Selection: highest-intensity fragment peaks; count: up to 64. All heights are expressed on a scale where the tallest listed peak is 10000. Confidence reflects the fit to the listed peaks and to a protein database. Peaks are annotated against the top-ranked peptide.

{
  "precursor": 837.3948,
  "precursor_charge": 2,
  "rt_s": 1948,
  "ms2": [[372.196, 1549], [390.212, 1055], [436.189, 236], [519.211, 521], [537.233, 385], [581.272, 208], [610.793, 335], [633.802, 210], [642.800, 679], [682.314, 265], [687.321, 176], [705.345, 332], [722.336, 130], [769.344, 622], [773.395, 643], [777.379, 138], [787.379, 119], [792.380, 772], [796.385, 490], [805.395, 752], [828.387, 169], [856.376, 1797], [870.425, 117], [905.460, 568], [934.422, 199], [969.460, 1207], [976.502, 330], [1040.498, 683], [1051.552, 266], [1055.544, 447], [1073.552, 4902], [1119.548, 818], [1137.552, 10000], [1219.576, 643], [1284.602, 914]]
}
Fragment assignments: 581.272 (y5); 682.314 (y6 +T); 769.344 (y7 +S); 856.376 (y8 +S); 969.460 (y9 +L); 1040.498 (y10 +A); 1137.552 (y11 +P); 1284.602 (y12 +M(ox)); 642.800 (y12(2+)); 390.212 (b3 +EIF); 537.233 (b4 +M(ox)); 905.460 (b8); 705.345 (y7-CH4SO); 792.380 (y8-CH4SO); 976.502 (y10-CH4SO); 1073.552 (y11-CH4SO); 1119.548 (y11-H2O); 633.802 (y12-H2O(2+)); 372.196 (b3-H2O); 687.321 (b6-H2O); 805.395 (precursor-CH4SO(2+)); 828.387 (precursor-H2O(2+))
Best hit: EIFM(ox)PALSSTM(ox)TEGK
Estimated probability: 0.99
Modifications: oxidation on M4 and oxidation on M11
Error: +3.7 ppm
Matched intensity: 87%
Cleavages seen: 8 of 14

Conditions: The sample was taken from Arabidopsis thaliana. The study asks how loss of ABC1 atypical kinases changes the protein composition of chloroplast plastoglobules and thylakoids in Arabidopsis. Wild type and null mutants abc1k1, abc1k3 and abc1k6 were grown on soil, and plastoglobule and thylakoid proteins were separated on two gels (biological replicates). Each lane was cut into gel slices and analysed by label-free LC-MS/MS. Experimental condition: strain: Col-0; time: 2.5 weeks growth; medium: soil, 16 hour photoperiod. Proteins were cut into peptides with trypsin. The experiment used Q Exactive as its mass spectrometer.